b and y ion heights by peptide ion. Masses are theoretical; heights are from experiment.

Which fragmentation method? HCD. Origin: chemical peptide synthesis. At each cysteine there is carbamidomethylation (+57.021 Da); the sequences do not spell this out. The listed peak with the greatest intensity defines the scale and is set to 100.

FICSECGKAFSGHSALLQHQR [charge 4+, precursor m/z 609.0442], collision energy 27
175.119 <3> "y1+"
261.160 <13> "b2+"
303.178 <1> "y2+"
421.190 <2> "b3+"
440.236 <2> "y3+"
476.770 <2> "y8++"
568.295 <4> "y4+"
573.810 <1> "y10++"
617.326 <1> "y11++"
642.651 <1> "y17+++"
671.662 <13> "y18+++"
681.379 <4> "y5+"
690.860 <2> "y12++"
725.006 <100> "y19+++"
726.379 <5> "y13++"
762.700 <8> "y20+++"
794.463 <2> "y6+"
818.937 <3> "y15++"
865.500 <3> "y7+"
876.895 <1> "b16++"
898.952 <2> "y16++"
952.532 <3> "y8+"

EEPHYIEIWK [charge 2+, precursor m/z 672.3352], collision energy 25
147.113 <6> "y1+"
259.092 <6> "b2+"
333.192 <8> "y2+"
446.276 <3> "y3+"
493.204 <3> "b4+"
494.766 <7> "y7++"
543.293 <100> "y8++"
575.319 <3> "y4+"
607.814 <2> "y9++"
656.267 <2> "b5+"
688.403 <5> "y5+"
769.352 <1> "b6+"
851.466 <9> "y6+"
898.394 <3> "b7+"
988.525 <3> "y7+"
1011.478 <4> "b8+"
1085.578 <7> "y8+"
1197.557 <2> "b9+"

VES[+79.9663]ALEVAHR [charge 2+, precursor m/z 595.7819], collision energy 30
175.119 <22> "y1+"
229.118 <30> "b2+"
312.178 <19> "y2+"
362.709 <7> "y6++"
383.215 <46> "y3+"
396.117 <8> "b3+"
398.227 <3> "y7++"
467.154 <2> "b4+"
481.726 <11> "y8++"
482.283 <53> "y4+"
580.238 <3> "b5+"
611.326 <100> "y5+"
709.280 <2> "b6+"
724.410 <53> "y6+"
795.447 <24> "y7+"
962.445 <26> "y8+"
1091.488 <2> "y9+"

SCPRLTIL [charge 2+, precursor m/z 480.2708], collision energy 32
132.102 <16> "y1+"
245.186 <4> "y2+"
248.070 <15> "b2+"
358.181 <2> "b6++"
501.224 <3> "b4+"
614.308 <3> "b5+"
615.419 <1> "y5+"
712.472 <100> "y6+"
715.356 <30> "b6+"
828.440 <13> "b7+"

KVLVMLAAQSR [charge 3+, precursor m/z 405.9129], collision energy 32
175.119 <28> "y1+"
228.171 <2> "b2+"
231.127 <2> "y4++"
262.151 <16> "y2+"
341.255 <5> "b3+"
390.210 <36> "y3+"
440.323 <30> "b4+"
461.247 <74> "y4+"
532.284 <100> "y5+"
571.364 <43> "b5+"
645.368 <28> "y6+"
684.448 <16> "b6+"
755.485 <4> "b7+"

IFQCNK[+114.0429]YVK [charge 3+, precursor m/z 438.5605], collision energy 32
147.113 <100> "y1+"
246.181 <40> "y2+"
261.160 <21> "b2+"
389.218 <7> "b3+"
409.245 <39> "y3+"
600.795 <6> "y8++"
651.382 <25> "y4+"
765.425 <20> "y5+"
925.456 <71> "y6+"

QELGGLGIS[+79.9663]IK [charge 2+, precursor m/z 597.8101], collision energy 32
147.113 <64> "y1+"
258.108 <62> "b2+"
260.197 <17> "y2+"
371.193 <19> "b3+"
427.195 <19> "y3+"
597.301 <87> "y5+"
598.320 <100> "b6+"
767.406 <36> "y7+"
768.425 <10> "b8+"
824.428 <79> "y8+"
937.512 <44> "y9+"

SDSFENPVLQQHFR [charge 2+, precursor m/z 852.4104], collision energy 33
175.119 <13> "y1+"
203.066 <10> "b2+"
290.098 <20> "b3+"
322.187 <12> "y2+"
437.167 <5> "b4+"
459.246 <13> "y3+"
512.788 <20> "y8++"
566.209 <8> "b5+"
569.809 <7> "y9++"
587.305 <18> "y4+"
634.331 <2> "y10++"
680.252 <5> "b6+"
707.865 <2> "y11++"
715.363 <27> "y5+"
751.381 <5> "y12++"
777.305 <2> "b7+"
828.448 <34> "y6+"
876.373 <2> "b8+"
927.516 <10> "y7+"
989.457 <2> "b9+"
1024.569 <100> "y8+"
1138.612 <29> "y9+"
1267.654 <15> "y10+"
1414.723 <1> "y11+"

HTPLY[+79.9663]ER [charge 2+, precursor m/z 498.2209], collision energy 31
175.119 <7> "y1+"
239.114 <49> "b2+"
379.168 <5> "y5++"
429.691 <2> "y6++"
547.191 <3> "y3+"
660.275 <4> "y4+"
757.328 <100> "y5+"
858.376 <12> "y6+"

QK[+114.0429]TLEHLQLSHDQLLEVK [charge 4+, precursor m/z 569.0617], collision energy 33
147.113 <88> "y1+"
246.181 <100> "y2+"
375.224 <12> "y3+"
426.222 <6> "b6++"
488.308 <16> "y4+"
515.599 <19> "b12+++"
520.623 <20> "y13+++"
534.788 <7> "y9++"
546.793 <12> "b8++"
558.285 <14> "b13+++"
591.330 <20> "y10++"
601.392 <18> "y5+"
635.014 <25> "y16+++"
646.852 <30> "b10++"
655.359 <14> "y11++"
709.711 <6> "b17+++"
711.901 <29> "y12++"
715.381 <31> "b11++"
715.727 <11> "y17+++"
729.451 <16> "y6+"
772.894 <13> "b12++"
780.431 <22> "y13++"
836.924 <7> "b13++"
844.477 <25> "y7+"
844.952 <9> "y14++"
950.008 <10> "b15++"
981.536 <8> "y8+"
1068.568 <9> "y9+"

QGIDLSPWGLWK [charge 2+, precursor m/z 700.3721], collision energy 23
147.113 <12> "y1+"
186.087 <13> "b2+"
299.171 <37> "b3+"
333.192 <27> "y2+"
393.719 <2> "y6++"
414.198 <17> "b4+"
446.276 <4> "y3+"
503.298 <13> "y4+"
527.282 <14> "b5+"
551.290 <4> "y9++"
607.832 <5> "y10++"
614.314 <11> "b6+"
689.377 <5> "y5+"
786.430 <93> "y6+"
873.462 <100> "y7+"
986.546 <23> "y8+"
1067.552 <6> "b10+"
1101.573 <45> "y9+"
1214.657 <9> "y10+"
1253.631 <4> "b11+"
1271.678 <6> "y11+"